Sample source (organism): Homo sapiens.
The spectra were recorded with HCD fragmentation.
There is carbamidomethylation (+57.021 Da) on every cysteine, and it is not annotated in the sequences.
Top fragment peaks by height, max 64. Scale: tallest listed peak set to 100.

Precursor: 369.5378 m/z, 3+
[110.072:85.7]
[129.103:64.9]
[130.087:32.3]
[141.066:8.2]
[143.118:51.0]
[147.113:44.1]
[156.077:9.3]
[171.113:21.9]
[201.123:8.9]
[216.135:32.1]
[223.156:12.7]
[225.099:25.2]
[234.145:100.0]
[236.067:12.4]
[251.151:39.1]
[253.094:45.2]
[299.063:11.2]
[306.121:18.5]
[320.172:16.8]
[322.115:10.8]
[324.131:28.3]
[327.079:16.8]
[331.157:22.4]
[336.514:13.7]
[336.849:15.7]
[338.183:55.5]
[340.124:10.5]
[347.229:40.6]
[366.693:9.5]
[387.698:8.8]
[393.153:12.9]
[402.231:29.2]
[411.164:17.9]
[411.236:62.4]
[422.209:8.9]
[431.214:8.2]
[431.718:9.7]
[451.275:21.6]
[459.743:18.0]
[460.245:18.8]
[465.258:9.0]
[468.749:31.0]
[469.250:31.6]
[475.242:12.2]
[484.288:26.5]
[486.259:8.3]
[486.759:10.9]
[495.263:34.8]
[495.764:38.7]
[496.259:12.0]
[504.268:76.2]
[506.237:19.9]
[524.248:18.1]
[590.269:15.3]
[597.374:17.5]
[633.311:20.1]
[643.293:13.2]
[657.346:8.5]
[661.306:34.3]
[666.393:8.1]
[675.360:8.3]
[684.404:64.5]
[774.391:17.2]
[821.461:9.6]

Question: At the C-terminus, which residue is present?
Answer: K = lysine.

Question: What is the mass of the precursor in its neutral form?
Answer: Multiplying (m/z − 1.00728) by 3 gives a neutral mass of 1105.592 Da.

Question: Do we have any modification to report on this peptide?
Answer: No modifications to list.

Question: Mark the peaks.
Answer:
mz,ion
110.072,Imm-H
129.103,y1-H2O
130.087,y1-NH3
143.118,a2
147.113,y1
171.113,b2
201.123,int. SL
216.135,y2-H2O
223.156,int. LH-CO
225.099,int. HS
234.145,y2
251.151,int. LH
253.094,int. DH
320.172,int. HSL-H2O
322.115,int. DHS-H2O
324.131,int. ADH
336.514,y9 3+
336.849,y9 3+ isotope
338.183,int. HSL
340.124,int. DHS
347.229,y3
402.231,y7-H2O 2+
411.164,int. ADHS
411.236,y7 2+
459.743,y8-H2O 2+
460.245,y8-H2O 2+ isotope
468.749,y8 2+
469.250,y8 2+ isotope
475.242,int. HSLH
484.288,y4
495.263,y9-H2O 2+
495.764,y9-H2O 2+ isotope
504.268,y9 2+
597.374,y5
666.393,y6-H2O
684.404,y6
821.461,y7

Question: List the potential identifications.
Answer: VADHSLHLSK, 99%